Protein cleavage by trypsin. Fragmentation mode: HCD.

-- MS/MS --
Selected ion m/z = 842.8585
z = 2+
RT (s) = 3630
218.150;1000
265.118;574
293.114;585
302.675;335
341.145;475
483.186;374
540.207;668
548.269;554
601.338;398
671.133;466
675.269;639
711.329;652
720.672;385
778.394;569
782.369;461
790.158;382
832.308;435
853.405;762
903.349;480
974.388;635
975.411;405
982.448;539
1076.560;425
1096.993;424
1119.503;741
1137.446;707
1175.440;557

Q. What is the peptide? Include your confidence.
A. YEGSEHEAAYSNEAK (0.99)

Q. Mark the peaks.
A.
y2 218.150
y8 853.405
y10 1119.503
b10 1137.446
y6 711.329
b9 974.388
b2 293.114
a2 265.118
y5 548.269
y9 982.448
b8 903.349
y7 782.369
b7 832.308
internal SEHE 483.186

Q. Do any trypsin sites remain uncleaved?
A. No site was missed.

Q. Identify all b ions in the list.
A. b2, b7, b8, b9 and b10.

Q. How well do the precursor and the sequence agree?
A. Taking 842.8579 as the calculated m/z, the error equals +0.7 ppm.

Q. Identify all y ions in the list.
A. y2, y5, y6, y7, y8, y9 and y10.